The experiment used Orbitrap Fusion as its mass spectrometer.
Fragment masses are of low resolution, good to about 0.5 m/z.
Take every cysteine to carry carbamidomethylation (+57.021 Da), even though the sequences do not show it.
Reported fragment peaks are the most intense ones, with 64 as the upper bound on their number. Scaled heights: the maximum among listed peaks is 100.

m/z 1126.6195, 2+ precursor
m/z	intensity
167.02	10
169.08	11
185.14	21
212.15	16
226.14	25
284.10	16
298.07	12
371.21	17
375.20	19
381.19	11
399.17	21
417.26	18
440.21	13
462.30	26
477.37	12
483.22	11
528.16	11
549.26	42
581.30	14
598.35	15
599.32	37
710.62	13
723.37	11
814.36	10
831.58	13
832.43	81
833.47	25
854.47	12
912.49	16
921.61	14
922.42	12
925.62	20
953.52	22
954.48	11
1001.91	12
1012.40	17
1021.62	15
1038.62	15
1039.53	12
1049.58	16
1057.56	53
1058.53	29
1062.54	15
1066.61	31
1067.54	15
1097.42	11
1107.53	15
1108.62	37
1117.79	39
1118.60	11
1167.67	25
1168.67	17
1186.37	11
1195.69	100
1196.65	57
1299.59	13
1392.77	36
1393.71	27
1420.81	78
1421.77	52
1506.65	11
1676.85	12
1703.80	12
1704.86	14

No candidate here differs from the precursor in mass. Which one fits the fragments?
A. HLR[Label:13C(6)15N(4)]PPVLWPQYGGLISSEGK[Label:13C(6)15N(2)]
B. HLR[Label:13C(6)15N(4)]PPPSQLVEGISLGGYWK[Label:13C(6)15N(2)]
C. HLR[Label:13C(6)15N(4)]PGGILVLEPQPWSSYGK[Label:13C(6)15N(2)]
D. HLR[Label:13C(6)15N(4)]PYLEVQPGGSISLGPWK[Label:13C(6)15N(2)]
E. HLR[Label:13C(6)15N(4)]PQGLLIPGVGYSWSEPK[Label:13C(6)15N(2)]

C; HLR[Label:13C(6)15N(4)]PGGILVLEPQPWSSYGK[Label:13C(6)15N(2)]. In terms of matched b and y ions, the counts are 6 for A, 5 for B, 19 for C, 5 for D and 8 for E.

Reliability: very high, 99%
Marked peaks:
mz,ion
212.15,y2
375.20,y3
462.30,y4
549.26,y5
832.43,y7
1057.56,y9
1299.59,y11
417.26,b3
854.47,b8
953.52,b9
1066.61,b10
1195.69,b11
598.35,b11^2+
1420.81,b13
1703.80,b15
814.36,y7-H2O
399.17,b3-H2O
723.37,b7-H2O
925.62,a9
1038.62,a10
1167.67,a11
1117.79,precursor-H2O^2+
833.47,y7 13C
954.48,b9 13C
1058.53,y9 13C
1067.54,b10 13C
1196.65,b11 13C
1421.77,b13 13C
1704.86,b15 13C